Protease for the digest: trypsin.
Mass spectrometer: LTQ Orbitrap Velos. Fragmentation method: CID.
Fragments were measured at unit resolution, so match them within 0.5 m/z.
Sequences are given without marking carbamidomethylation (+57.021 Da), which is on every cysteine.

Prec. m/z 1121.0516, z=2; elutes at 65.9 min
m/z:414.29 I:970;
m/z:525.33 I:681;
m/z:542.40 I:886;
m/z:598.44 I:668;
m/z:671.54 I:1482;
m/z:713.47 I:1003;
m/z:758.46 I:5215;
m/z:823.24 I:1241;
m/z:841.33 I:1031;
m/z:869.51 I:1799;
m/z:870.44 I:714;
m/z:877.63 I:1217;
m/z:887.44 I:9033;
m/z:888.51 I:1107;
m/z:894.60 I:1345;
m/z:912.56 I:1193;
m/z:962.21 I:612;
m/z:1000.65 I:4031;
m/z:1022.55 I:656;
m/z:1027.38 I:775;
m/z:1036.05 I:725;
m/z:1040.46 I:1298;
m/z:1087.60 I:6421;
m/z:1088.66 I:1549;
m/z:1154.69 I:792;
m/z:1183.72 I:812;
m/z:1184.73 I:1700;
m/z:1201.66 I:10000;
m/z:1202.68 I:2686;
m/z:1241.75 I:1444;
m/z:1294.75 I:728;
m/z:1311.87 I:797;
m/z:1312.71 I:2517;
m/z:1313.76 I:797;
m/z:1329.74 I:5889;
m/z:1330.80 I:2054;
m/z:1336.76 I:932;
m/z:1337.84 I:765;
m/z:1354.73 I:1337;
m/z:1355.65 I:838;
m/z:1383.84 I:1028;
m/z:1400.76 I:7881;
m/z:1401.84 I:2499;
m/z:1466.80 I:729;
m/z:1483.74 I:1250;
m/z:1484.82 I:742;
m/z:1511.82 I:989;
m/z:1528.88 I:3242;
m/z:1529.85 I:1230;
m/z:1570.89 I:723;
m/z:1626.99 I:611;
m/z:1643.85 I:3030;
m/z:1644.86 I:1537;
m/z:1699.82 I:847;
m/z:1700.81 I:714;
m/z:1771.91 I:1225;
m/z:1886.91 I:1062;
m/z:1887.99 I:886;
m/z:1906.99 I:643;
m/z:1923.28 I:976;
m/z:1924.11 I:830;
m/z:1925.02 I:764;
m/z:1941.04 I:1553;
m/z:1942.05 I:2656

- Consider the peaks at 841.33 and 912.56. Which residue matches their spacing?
  The observed gap, 71.23, agrees with the residue mass of alanine (A), 71.04.

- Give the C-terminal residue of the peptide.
  K = lysine.

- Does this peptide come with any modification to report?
  None.

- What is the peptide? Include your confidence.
  GLIADQDQAQNSIESEQLGPK, probability 0.99

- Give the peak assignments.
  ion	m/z
y4	414.29
y5	542.40
y6	671.54
y7	758.46
y8	887.44
y9	1000.65
y10	1087.60
y11	1201.66
y12	1329.74
y13	1400.76
y14	1528.88
y15	1643.85
y16	1771.91
y17	1886.91
y19++	1036.05
b6	598.44
b7	713.47
b8	841.33
b9	912.56
b10	1040.46
b11	1154.69
b12	1241.75
b13	1354.73
b14	1483.74
b15	1570.89
b16	1699.82
b18	1941.04
y5-NH3	525.33
y8-H2O	869.51
y11-H2O	1183.72
y11-NH3	1184.73
y12-NH3	1312.71
y14-NH3	1511.82
y16-H2O++	877.63
b9-H2O	894.60
b10-H2O	1022.55
b13-H2O	1336.76
b14-NH3	1466.80
y8 13C	888.51
y10 13C	1088.66
y11 13C	1202.68
y12-NH3 13C	1313.76
y12 13C	1330.80
b13 13C	1355.65
y13 13C	1401.84
b14 13C	1484.82
y14 13C	1529.85
y15 13C	1644.86
b16 13C	1700.81
y17 13C	1887.99

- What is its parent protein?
  Uncharacterized protein (mhp279, Q601C3, Mesomycoplasma hyopneumoniae), residues 395 to 415.

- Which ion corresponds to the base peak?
  The m/z 1201.66 peak is y11, meaning the last 11 residues (NSIESEQLGPK), charge 1+.

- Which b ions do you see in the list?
  b6, b7, b8, b9, b10, b11, b12, b13, b14, b15, b16 and b18.